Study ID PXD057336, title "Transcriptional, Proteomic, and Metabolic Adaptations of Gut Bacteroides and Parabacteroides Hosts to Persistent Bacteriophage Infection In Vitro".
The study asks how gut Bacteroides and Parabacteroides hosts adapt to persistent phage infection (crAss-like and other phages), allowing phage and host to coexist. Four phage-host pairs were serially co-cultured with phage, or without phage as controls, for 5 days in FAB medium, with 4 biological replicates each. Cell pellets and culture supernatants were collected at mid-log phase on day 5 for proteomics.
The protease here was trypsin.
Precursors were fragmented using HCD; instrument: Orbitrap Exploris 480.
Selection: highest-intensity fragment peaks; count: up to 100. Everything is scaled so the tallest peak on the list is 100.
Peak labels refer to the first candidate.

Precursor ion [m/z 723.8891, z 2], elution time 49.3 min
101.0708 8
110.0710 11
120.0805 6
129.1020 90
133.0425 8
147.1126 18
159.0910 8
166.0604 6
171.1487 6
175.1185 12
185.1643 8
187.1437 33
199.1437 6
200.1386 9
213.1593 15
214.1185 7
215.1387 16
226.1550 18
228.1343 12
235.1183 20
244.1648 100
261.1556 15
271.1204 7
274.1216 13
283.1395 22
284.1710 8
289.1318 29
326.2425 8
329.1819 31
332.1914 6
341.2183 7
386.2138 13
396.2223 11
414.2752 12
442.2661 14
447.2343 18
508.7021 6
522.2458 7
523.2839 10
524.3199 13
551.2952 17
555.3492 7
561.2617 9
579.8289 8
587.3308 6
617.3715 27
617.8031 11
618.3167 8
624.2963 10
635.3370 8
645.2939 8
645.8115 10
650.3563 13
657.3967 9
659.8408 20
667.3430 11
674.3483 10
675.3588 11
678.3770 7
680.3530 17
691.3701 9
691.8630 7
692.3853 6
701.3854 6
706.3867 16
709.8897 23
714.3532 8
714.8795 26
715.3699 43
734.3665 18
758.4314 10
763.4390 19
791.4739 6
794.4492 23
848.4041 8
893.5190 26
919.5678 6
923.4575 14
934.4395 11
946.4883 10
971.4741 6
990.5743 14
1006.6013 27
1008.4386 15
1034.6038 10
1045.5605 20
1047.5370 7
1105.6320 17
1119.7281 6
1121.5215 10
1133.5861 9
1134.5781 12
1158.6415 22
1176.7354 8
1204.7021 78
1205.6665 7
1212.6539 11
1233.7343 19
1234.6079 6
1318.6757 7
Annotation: 175.1185 (y1+), 386.2138 (y4+), 734.3665 (y7+), 848.4041 (y8+), 1008.4386 (y9+), 1121.5215 (y10+), 561.2617 (y10++), 1234.6079 (y11+), 617.8031 (y11++), 674.3483 (y12++), 213.1593 (b2+), 326.2425 (b3+), 185.1643 (a2+), 714.8795 (precursor-H2O++), 715.3699 (precursor-NH3++), 110.0710 (H immonium), 133.0425 (C(cam) immonium)
Peptide: VLILC(cam)NPHNPGGR (prob. 0.90)
Precursor mass error: +5.2 ppm
Share of listed intensity explained: 15%
Bonds covered: 8 of 12
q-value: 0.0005
Observed mass: 1445.764 Da
Likely co-fragmented peptide: TINILVHKDAVPK (2+), giving 147.1126 (y1+), 215.1387 (b2+), 244.1648 (y2+), 329.1819 (b3+), 442.2661 (b4+), 555.3492 (b5+), 791.4739 (b7+), 794.4492 (y7+), 893.5190 (y8+), 919.5678 (b8+), 1006.6013 (y9+), 1105.6320 (b10+), 1204.7021 (b11+), 1233.7343 (y11+)